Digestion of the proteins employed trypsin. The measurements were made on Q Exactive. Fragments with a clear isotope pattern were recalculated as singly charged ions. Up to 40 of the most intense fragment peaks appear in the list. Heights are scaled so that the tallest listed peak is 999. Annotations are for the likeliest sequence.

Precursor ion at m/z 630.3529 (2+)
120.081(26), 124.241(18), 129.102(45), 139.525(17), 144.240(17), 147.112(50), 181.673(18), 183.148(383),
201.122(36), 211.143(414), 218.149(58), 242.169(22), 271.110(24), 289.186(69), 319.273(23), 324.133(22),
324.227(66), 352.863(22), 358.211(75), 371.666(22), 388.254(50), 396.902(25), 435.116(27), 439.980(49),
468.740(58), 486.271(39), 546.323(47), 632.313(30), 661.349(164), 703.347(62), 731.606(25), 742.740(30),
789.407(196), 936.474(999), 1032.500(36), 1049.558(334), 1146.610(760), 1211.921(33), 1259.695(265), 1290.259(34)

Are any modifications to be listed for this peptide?
No modifications to list.

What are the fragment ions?
m/z 120.081: F immonium
m/z 129.102: y1-H2O
m/z 147.112: y1
m/z 183.148: a2
m/z 201.122: y2-NH3
m/z 211.143: b2
m/z 218.149: y2
m/z 289.186: y3
m/z 324.227: b3
m/z 358.211: int PIF
m/z 388.254: y4
m/z 468.740: y9^2
m/z 486.271: int PIFQ
m/z 546.323: y6
m/z 661.349: y7
m/z 789.407: y8
m/z 936.474: y9
m/z 1049.558: y10
m/z 1146.610: y11
m/z 1259.695: parent

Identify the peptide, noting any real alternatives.
LPIFQDSAVAAK
Probability: 99%